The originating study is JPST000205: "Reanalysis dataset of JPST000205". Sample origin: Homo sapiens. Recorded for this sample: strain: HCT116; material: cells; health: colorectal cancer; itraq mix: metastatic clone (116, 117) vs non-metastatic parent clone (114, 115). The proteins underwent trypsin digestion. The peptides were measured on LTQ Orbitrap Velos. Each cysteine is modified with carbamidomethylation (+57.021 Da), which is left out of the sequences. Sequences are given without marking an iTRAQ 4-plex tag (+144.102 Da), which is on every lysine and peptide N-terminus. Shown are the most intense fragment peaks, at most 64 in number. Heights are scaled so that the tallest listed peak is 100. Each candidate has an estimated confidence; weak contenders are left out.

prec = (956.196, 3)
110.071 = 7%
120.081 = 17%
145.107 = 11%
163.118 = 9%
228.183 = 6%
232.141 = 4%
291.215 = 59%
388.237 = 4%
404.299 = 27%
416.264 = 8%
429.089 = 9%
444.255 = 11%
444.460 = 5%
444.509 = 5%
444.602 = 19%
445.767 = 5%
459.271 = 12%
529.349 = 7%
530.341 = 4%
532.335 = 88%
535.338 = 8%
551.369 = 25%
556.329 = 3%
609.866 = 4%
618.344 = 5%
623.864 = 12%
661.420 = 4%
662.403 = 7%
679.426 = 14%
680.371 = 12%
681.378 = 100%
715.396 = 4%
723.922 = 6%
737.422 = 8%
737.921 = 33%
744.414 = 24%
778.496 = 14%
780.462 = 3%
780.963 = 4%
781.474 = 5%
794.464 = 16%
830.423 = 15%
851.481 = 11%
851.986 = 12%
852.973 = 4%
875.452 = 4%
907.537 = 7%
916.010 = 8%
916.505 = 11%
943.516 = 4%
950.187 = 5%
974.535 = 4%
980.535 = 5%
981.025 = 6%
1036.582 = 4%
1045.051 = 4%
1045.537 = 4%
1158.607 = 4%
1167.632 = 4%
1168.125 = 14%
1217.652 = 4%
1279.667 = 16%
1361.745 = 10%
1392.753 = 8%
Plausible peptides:
* KDPDMVKDIINEEEVQFLK 0.99
Formula: C117[13C]12H212N28[15N]4O38S
Calculated mass: 2865.5645 Da
Backbone bonds with an ion: 15 of 18
Organism: Homo sapiens
Residues whose order the peaks leave open: K1-D2, P3-D4, V6-K7
Peak identities:
110.071 = 7% ?
120.081 = 17% F immonium
145.107 = 11% whole tag
163.118 = 9% ?
228.183 = 6% ?
232.141 = 4% ?
291.215 = 59% y1
388.237 = 4% int KD
404.299 = 27% y2
416.264 = 8% ?
429.089 = 9% ?
444.255 = 11% ?
444.460 = 5% ?
444.509 = 5% ?
444.602 = 19% ?
445.767 = 5% ?
459.271 = 12% ?
529.349 = 7% ?
530.341 = 4% ?
532.335 = 88% b2
535.338 = 8% ?
551.369 = 25% y3
556.329 = 3% ?
609.866 = 4% ?
618.344 = 5% int DMVK
623.864 = 12% b7²⁺
661.420 = 4% y4-H2O
662.403 = 7% y4-NH3
679.426 = 14% y4
680.371 = 12% ?
681.378 = 100% b8²⁺
715.396 = 4% int PDMVK
723.922 = 6% ?
737.422 = 8% ?
737.921 = 33% b9²⁺
744.414 = 24% b4
778.496 = 14% y5
780.462 = 3% ?
780.963 = 4% ?
781.474 = 5% ?
794.464 = 16% b10²⁺
830.423 = 15% int PDMVKD
851.481 = 11% b11²⁺
851.986 = 12% b11²⁺+i
852.973 = 4% ?
875.452 = 4% b5
907.537 = 7% y6
916.010 = 8% b12²⁺
916.505 = 11% b12²⁺+i
943.516 = 4% ?
950.187 = 5% precursor-H2O³⁺
974.535 = 4% ?
980.535 = 5% b13²⁺
981.025 = 6% b13²⁺+i
1036.582 = 4% y7
1045.051 = 4% b14²⁺
1045.537 = 4% b14²⁺+i
1158.607 = 4% b16²⁺
1167.632 = 4% ?
1168.125 = 14% y17²⁺
1217.652 = 4% ?
1279.667 = 16% y9
1361.745 = 10% b8
1392.753 = 8% y10